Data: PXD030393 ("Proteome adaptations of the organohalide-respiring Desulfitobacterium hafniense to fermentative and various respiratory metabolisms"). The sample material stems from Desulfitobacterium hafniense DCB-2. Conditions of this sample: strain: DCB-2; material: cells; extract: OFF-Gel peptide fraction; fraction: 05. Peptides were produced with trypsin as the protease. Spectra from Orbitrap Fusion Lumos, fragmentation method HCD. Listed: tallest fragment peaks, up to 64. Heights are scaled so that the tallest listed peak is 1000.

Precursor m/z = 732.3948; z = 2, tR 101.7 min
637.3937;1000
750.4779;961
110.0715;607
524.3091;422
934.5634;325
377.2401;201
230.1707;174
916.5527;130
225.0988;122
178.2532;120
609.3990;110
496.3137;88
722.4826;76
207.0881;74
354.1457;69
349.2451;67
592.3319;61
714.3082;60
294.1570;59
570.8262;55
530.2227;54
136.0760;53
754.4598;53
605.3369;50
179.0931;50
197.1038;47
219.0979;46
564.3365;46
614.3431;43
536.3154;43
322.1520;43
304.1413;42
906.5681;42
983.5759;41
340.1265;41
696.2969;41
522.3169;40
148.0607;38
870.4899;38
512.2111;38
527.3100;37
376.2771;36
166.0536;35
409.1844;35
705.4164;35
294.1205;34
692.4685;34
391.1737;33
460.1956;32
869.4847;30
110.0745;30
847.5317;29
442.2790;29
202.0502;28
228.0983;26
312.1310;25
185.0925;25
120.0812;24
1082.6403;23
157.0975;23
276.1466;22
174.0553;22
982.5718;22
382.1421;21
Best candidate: [TMT6plex]-FFLIPSHSSAE
Confidence: 0.99
PTMs: a TMT 6/10/11-plex tag on the N-terminus
Theoretical neutral mass: 1462.7659 Da
Precursor error: +6.2 ppm
Share of listed intensity explained: 81%
Backbone bonds with an ion: 9 of 10
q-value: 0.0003
Protein's organism: Desulfitobacterium hafniense
Neutral mass: 1462.775 Da
Peptide ends: one end was not made by the enzyme
Fragment assignments:
- imm. H, 110.07
- imm. F, 120.08
- y1, 148.06
- int(PS-CO), 157.10
- int(PS), 185.09
- int(SH-CO), 197.10
- int(SH-H2O), 207.09
- y2, 219.10
- int(SH), 225.10
- whole tag, 230.17
- int(SHS-H2O), 294.12
- int(PSH-H2O), 304.14
- int(SHS), 312.13
- int(PSH), 322.15
- a1, 349.25
- b1, 377.24
- int(PSHS), 409.18
- a2, 496.31
- y5-H2O, 512.21
- b2, 524.31
- b7-H2O(2+), 527.31
- y5, 530.22
- b7(2+), 536.32
- b8-H2O(2+), 570.83
- a3, 609.40
- b9-H2O(2+), 614.34
- b3, 637.39
- y7-H2O, 696.30
- y7, 714.31
- a4, 722.48
- b4, 750.48
- b5, 847.53
- a6, 906.57
- b6-H2O, 916.55
- b6, 934.56